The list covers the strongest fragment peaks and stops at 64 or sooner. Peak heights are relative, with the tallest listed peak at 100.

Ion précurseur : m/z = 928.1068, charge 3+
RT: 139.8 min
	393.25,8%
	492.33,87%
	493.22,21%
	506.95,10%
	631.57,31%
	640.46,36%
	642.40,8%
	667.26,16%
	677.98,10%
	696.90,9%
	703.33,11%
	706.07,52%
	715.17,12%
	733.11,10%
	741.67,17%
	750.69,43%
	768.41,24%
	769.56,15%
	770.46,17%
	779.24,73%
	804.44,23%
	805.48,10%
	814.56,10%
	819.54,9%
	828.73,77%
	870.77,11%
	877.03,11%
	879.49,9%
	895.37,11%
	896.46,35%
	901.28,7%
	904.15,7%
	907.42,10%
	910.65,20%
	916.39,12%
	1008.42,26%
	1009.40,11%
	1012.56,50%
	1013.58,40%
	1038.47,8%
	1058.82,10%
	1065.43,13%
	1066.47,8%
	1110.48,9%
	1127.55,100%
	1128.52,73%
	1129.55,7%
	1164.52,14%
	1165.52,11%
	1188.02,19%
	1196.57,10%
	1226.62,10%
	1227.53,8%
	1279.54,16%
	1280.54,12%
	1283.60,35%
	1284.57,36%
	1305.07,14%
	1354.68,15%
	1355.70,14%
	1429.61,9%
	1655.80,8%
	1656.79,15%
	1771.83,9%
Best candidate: (+229.16)-YVPGSASM(+15.99)GTTMAGVDPFTGNSAYR
Reliability: firm
Competing matches: none
Molecular formula: C117[13C]4H185N30[15N]O40S2 | Error: +1.6 ppm | Cleavages seen: 14 of 24 | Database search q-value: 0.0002 | From protein: Phospholipase A-2-activating protein (PLAA, Q9Y263) | Organism: Homo sapiens | Precursor neutral mass: 2781.299 Da
Ion assignments: 667.26 [y6]; 768.41 [y7]; 1012.56 [y9]; 506.95 [y9²⁺]; 1127.55 [y10]; 1226.62 [y11]; 1283.60 [y12]; 642.40 [y12²⁺]; 1354.68 [y13]; 677.98 [y13²⁺]; 393.25 [b1]; 492.33 [b2]; 804.44 [b6]; 1038.47 [b8]; 1196.57 [b10]; 715.17 [b12²⁺]; 750.69 [b13²⁺]; 779.24 [b14²⁺]; 1655.80 [b15]; 828.73 [b15²⁺]; 1008.42 [b18²⁺]; 1058.82 [b19²⁺]; 1188.02 [b22²⁺]; 1305.07 [b24²⁺]; 1110.48 [y10-NH3]; 706.07 [b12-H2O²⁺]; 819.54 [b15-H2O²⁺]; 877.03 [b16-H2O²⁺]; 493.22 [b2 13C]; 769.56 [y7 13C]; 805.48 [b6 13C]; 1013.58 [y9 13C]; 1128.52 [y10 13C]; 1227.53 [y11 13C]; 1355.70 [y13 13C]

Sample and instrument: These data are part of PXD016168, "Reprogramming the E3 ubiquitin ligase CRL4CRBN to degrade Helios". Sample species: Homo sapiens. Enzyme used for proteolysis: trypsin. The instrument was Orbitrap Fusion Lumos, and the fragmentation method was CID. Fragment m/z values are accurate only to about 0.5.